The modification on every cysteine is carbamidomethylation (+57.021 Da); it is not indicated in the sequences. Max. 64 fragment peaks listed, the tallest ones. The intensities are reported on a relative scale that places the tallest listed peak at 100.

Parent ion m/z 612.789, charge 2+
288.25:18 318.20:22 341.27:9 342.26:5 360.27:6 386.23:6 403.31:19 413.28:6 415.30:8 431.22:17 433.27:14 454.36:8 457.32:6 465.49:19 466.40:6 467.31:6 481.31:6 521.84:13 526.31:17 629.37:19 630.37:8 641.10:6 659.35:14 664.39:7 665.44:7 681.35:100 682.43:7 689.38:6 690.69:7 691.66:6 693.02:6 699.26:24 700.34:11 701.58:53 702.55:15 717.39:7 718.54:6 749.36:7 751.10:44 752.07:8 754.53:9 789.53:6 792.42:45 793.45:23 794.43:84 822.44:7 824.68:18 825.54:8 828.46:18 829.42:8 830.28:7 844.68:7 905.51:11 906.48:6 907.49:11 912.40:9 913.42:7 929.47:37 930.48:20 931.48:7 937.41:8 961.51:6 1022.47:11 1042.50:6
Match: SDDLLDYDIR
Confidence: 99%
Modifications: none; Elemental formula: C52H81N13O21; Theoretical neutral mass: 1223.5670 Da; Explained intensity: 39%; Cleavages seen: 7 of 9; Precursor neutral mass: 1223.563 Da
Fragment matches: 681.35 y5, 794.43 y6, 318.20 b3, 403.31 y3, 288.25 y2, 431.22 b4, 526.31 b5-H2O, 659.35 b6, 907.49 y7, 1022.47 y8, 341.27 y5(2+), 454.36 y7(2+), 937.41 b8, 822.44 b7, 682.43 y5+i, 664.39 y5-NH3, 413.28 b4-H2O, 386.23 y3-NH3

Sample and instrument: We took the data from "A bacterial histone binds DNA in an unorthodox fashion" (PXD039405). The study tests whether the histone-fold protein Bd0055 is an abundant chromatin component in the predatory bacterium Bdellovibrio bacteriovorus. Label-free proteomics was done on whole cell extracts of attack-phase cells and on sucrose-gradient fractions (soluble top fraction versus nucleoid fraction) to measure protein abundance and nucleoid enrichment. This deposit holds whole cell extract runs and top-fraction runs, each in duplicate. Experimental condition: organism: Bdellovibrio bacteriovorus; material: cells; extract: sucrose gradient top fraction (soluble cytosolic proteins); method: LTQ Orbitrap Velos, CID, 120 min stepped gradient. The peptides result from digestion with trypsin. Fragment ions were generated by CID. Fragment tolerance: 0.5 m/z.